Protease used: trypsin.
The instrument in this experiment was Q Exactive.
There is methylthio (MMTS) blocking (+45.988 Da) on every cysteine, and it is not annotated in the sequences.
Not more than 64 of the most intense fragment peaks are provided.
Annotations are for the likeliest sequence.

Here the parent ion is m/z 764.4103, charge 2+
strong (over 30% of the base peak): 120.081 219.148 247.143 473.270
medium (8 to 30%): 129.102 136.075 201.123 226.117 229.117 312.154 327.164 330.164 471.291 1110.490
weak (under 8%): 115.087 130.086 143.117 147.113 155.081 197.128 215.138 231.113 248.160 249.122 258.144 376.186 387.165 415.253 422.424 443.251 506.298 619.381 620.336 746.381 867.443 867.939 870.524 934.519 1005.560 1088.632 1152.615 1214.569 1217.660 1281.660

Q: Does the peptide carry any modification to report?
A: Yes, the following: oxidation on M10.

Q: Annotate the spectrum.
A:
147.113 y1 +K
506.298 y4 +M[Oxidation]VL
619.381 y5 +L
934.519 y8 +DTV
1005.560 y9 +A
1152.615 y10 +F
1281.660 y11 +E
247.143 b2 +FV
376.186 b3 +E
129.102 y1-H2O
130.086 y1-NH3
870.524 y8-CH4SO
1088.632 y10-CH4SO
219.148 a2
120.081 imm(F)

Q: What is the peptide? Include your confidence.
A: {"FVEFADTVLM[Oxidation]VLK": "99%"}